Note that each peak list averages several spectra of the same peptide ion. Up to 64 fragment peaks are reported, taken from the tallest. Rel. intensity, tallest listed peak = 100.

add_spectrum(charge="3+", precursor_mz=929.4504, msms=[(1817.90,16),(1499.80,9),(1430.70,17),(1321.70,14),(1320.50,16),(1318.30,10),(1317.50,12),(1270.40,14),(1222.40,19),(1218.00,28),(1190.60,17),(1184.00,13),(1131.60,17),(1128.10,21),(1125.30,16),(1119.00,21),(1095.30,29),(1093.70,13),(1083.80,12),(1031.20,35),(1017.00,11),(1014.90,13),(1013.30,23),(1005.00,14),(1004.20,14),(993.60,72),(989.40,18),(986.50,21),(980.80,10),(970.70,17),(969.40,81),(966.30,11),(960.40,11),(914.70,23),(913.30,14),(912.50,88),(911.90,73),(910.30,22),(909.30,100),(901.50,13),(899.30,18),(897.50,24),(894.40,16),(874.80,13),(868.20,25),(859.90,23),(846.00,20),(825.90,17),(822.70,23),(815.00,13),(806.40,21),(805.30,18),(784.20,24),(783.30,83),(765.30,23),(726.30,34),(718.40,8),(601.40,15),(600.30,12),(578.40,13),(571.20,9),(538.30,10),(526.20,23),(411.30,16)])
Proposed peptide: AAFIEADSQADVVISSGGVSVGEADYTK, probable, 90%
Modified residues: none
Formula: C120H188N30O46
Calculated monoisotopic mass: 2785.3294 Da
Matched intensity: 46%
Bond coverage: 13 of 27
From protein: Molybdopterin molybdenumtransferase (moeA, P12281)
Protein positions: 235-262
Explained peaks:
  411.30 y3+
  526.20 y4+
  718.40 b7+
  726.30 y6+
  765.30 y7-H2O+
  783.30 y7+
  784.20 y7+ isotope
  805.30 b8+
  859.90 b18++
  909.30 b19++
  969.40 y9+
  986.50 b10-H2O+
  993.60 b21-H2O++
  1031.20 b22++
  1119.00 y23-H2O++
  1128.10 y23++
  1270.40 b26++
  1317.50 b13+
  1318.30 b13+ isotope
  1320.50 b27++
  1430.70 b14+
  1817.90 b19+

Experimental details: The sample was sourced from Escherichia coli. Acquired with CID fragmentation. Low-resolution MS/MS; allow 0.5 m/z on fragment masses.